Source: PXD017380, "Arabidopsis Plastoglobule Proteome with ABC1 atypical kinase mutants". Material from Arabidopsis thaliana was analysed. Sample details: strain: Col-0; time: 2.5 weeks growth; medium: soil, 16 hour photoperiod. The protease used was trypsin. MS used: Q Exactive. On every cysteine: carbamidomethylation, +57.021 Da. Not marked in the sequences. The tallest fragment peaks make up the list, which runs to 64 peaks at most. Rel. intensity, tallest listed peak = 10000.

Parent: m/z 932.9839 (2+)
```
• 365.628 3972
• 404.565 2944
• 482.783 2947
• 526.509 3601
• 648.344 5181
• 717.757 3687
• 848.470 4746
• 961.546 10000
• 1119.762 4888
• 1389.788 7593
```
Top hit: DGMTATDLVLTVTQMLR 0.90
Modifications: none
Calculated monoisotopic mass: 1863.9434 Da
Share of listed intensity explained: 56%
Species: Arabidopsis thaliana
Measured neutral mass: 1863.953 Da
Stretches of unproven order: D1-A5, T6-V9, T11-V12, T13-R17
Matched peaks: 648.344: y5, 848.470: y7, 961.546: y8, 1389.788: y12